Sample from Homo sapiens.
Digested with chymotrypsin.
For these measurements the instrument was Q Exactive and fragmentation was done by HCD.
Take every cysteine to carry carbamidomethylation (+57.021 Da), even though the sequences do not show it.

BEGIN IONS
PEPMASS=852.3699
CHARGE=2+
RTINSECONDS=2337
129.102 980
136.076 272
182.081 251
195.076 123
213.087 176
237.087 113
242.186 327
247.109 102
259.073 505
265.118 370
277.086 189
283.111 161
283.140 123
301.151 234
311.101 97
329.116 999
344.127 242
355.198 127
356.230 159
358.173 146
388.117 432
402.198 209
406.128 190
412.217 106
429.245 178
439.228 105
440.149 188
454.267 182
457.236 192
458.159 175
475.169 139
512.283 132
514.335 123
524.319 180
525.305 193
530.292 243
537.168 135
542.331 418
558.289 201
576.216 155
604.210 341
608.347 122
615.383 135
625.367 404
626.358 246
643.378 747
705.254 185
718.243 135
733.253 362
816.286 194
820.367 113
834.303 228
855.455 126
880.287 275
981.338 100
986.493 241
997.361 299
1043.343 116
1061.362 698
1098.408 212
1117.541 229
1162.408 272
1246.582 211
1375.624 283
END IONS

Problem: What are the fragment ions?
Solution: 182.081: y1+; 329.116: y2+; 458.159: y3+; 718.243: y5+; 1061.362: y8+; 1162.408: y9+; 242.186: b2+; 356.230: b3+; 542.331: b5+; 643.378: b6+; 855.455: b8+; 986.493: b9+; 1117.541: b10+; 1246.582: b11+; 1375.624: b12+; 265.118: y2-CH4SO+; 440.149: y3-H2O+; 997.361: y8-CH4SO+; 1043.343: y8-H2O+; 1098.408: y9-CH4SO+; 524.319: b5-H2O+; 525.305: b5-NH3+; 625.367: b6-H2O+; 514.335: a5+; 615.383: a6+; 820.367: precursor-CH4SO++; 213.087: internal PD; 259.073: internal EM[Oxidation]-H2O; 277.086: internal EM[Oxidation]; 283.140: internal NSV-H2O; 301.151: internal NSV; 344.127: internal PDM; 388.117: internal EEM[Oxidation]-H2O; 402.198: internal NSVT; 406.128: internal EEM[Oxidation]; 429.245: internal KNSV; 475.169: internal PDMM; 537.168: internal MEEM[Oxidation]; 604.210: internal PDMME; 733.253: internal PDMMEE; 136.076: imm Y

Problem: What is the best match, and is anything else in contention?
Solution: IKNSVTPDMMEEM[Oxidation]Y
Assignment confidence: 99%

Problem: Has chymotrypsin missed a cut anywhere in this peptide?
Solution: Missed cleavages: none.

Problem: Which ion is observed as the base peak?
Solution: m/z 329.116: y2+, the last 2 residues (MY), charge 1+.

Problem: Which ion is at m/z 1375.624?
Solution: Ion: b12+. m/z: 1375.624. Corresponds to the first 12 residues (IKNSVTPDMMEE), charge 1+.